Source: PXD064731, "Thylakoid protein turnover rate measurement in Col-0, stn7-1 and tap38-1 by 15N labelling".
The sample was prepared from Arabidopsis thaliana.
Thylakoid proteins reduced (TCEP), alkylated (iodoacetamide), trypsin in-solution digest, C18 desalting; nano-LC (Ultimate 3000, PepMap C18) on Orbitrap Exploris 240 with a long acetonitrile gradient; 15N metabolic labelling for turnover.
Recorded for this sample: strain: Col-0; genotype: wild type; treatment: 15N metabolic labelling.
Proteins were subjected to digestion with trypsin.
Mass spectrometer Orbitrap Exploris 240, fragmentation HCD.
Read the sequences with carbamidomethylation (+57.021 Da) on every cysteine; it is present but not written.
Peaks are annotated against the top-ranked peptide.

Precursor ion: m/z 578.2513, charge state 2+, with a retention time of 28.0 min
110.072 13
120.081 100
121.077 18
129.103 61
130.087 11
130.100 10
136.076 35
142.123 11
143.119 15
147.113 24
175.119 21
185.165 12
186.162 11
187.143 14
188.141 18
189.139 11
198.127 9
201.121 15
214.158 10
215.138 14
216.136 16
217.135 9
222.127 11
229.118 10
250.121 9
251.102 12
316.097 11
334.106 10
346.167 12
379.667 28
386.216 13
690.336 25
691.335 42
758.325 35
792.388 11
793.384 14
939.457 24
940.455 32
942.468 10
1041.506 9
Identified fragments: 175.119: y1 +R; 386.216: y4 +GPG; 758.325: y7 +PCD; 379.667: y7²⁺; 251.102: b2 +YS; 120.081: F immonium; 136.076: Y immonium
Rank 1: YSFPCDGPGR, probability 0.70
Observed mass: 1154.488 Da